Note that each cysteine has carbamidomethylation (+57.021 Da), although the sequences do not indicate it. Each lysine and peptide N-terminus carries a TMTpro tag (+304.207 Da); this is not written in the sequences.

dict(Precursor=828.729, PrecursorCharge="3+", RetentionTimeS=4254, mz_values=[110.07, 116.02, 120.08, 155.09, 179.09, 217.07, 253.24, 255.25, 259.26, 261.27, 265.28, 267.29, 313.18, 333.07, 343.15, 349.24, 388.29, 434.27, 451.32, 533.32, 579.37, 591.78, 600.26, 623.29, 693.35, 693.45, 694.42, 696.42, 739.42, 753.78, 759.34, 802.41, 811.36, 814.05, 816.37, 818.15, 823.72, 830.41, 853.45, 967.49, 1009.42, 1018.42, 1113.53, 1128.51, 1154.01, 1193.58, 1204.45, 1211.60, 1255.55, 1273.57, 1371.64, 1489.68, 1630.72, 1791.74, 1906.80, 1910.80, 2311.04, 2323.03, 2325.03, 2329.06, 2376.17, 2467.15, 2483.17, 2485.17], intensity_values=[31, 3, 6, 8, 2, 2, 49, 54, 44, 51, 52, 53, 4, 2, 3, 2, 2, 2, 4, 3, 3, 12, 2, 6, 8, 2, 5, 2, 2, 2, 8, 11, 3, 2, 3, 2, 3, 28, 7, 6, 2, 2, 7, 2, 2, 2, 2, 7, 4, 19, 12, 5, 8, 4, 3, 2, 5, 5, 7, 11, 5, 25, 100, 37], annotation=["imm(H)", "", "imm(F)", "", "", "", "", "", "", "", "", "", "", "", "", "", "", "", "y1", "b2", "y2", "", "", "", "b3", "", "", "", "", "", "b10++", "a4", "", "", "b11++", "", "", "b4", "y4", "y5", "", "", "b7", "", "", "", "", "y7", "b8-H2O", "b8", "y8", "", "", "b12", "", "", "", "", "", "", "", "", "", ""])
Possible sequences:
1. EVCHPGECPFNCNQK [confident]
Mods: only the fixed ones
Calculated monoisotopic mass: 2483.1641 Da
Bond coverage: 10 of 14
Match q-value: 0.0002
Residues whose order the peaks leave open: E1-V2, P5-E7, P9-F10

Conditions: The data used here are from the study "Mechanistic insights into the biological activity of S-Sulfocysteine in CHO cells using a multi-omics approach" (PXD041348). Sample: Cricetulus griseus. Sample conditions: run type: fraction series; strain: CHO-K1 GS; material: cells; extract: tryptic peptides, high pH reversed-phase fraction; fraction: fraction 2. The sample was digested using trypsin. Tandem mass spectra were obtained on timsTOF Pro.